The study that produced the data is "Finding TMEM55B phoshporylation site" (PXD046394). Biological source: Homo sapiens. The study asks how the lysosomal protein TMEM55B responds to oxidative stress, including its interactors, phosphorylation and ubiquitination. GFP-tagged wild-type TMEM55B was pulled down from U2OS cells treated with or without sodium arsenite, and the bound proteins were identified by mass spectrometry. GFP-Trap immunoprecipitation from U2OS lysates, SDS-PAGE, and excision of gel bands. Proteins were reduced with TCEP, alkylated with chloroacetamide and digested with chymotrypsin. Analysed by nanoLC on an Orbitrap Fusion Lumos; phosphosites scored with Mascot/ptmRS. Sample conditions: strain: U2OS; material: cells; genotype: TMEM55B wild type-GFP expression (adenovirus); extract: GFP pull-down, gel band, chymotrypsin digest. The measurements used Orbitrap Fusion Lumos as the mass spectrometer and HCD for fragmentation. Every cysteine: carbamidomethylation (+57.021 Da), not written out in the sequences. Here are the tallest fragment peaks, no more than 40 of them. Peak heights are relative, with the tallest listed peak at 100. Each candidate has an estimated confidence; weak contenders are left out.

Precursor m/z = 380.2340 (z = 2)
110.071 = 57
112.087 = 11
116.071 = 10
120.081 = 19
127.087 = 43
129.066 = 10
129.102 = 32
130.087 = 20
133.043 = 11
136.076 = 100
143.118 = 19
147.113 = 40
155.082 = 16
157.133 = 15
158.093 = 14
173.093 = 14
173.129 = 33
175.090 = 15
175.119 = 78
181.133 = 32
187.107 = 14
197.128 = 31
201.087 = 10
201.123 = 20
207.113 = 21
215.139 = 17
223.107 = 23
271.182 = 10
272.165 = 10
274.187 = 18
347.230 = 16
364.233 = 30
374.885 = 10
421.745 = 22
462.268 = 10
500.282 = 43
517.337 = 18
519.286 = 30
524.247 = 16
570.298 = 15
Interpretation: VTAILDK
Estimated probability: 25%
Competing matches: SLAEIVK (prob. 15%); EIAVTVK (prob. 5%)
More than one peptide fits the precursor and some of the fragments.
Precursor neutral mass: 758.453 Da
Matched peaks (best match):
129.102,y1-H2O
130.087,y1-NH3
147.113,y1
173.129,a2
201.123,b2
272.165,b3